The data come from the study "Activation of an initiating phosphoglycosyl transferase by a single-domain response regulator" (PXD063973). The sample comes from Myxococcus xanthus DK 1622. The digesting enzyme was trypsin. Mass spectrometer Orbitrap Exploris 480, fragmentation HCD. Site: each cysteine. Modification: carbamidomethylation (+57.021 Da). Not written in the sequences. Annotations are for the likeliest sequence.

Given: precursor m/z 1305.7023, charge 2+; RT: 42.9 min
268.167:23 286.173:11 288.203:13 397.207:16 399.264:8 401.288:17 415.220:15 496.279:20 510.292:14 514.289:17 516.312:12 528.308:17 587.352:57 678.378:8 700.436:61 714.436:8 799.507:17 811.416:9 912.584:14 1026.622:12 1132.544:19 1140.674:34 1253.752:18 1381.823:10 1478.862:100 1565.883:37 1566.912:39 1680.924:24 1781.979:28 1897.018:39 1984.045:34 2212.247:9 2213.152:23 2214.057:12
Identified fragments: 288.203 -> y2 | 401.288 -> y3 | 516.312 -> y4 | 587.352 -> y5 | 700.436 -> y6 | 799.507 -> y7 | 912.584 -> y8 | 1026.622 -> y9 | 1140.674 -> y10 | 1253.752 -> y11 | 1381.823 -> y12 | 1478.862 -> y13 | 1565.883 -> y14 | 1680.924 -> y15 | 1781.979 -> y16 | 1897.018 -> y17 | 1984.045 -> y18 | 286.173 -> b3 | 399.264 -> b4 | 514.289 -> b5 | 1132.544 -> b11 | 268.167 -> b3-18 | 496.279 -> b5-18 | 811.416 -> b8-18 | 415.220 -> internal SVID
Peptide: VSVIDLSDTDSPQLNNLVIADILR, 0.99
PTMs: none; Elemental formula: C113H192N30O40; Theoretical neutral mass: 2609.3912 Da; Mass error: -0.4 ppm; Share of listed intensity explained: 82%; Backbone bonds with an ion: 20 of 23; From protein: Helicase HerA central domain-containing protein (MXAN_4539, Q1D3R6); Residues: 583-606; Observed mass: 2609.390 Da; Residues whose order the peaks leave open: V1-V3, L23-R24